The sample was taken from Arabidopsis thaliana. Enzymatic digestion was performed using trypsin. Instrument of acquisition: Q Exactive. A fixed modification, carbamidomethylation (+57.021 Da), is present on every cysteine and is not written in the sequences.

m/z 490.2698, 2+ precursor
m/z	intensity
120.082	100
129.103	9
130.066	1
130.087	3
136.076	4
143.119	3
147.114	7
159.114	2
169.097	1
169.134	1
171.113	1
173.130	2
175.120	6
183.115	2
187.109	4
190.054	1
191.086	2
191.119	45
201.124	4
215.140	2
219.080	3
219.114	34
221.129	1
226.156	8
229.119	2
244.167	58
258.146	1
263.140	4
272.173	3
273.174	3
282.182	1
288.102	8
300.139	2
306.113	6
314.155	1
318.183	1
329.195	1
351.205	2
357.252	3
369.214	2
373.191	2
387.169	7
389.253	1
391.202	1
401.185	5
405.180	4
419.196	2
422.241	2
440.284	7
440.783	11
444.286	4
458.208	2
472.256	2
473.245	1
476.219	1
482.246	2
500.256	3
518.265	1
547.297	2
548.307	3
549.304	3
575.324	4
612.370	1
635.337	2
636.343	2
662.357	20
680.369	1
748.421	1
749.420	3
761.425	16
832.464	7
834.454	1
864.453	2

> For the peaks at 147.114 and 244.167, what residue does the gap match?
The interval measures 97.053 and matches proline (P), residue mass 97.053.

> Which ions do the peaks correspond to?
  120.08 imm F
  129.10 y1-H2O+
  130.09 y1-NH3+
  143.12 internal-AV-CO
  147.11 y1+
  159.11 internal-VS-CO
  169.10 internal-VS-H2O
  171.11 internal-AV
  173.13 internal-SI-CO
  183.12 internal-SI-H2O
  187.11 internal-VS
  191.09 internal-SM-CO
  191.12 a2+
  201.12 internal-SI
  219.08 internal-SM
  219.11 b2+
  226.16 y2-H2O+
  244.17 y2+
  258.15 internal-AVS
  288.10 internal-SMS-H2O
  306.11 internal-SMS
  318.18 b3+
  357.25 y3+
  405.18 internal-VSMS
  419.20 internal-SMSI
  444.29 y4+
  575.32 y5+
  662.36 y6+
  761.43 y7+
  832.46 y8+

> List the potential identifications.
FAVSMSIPK
Est. probability: 99%
Close rivals: nothing close

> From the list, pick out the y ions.
y1, y2, y3, y4, y5, y6, y7 and y8.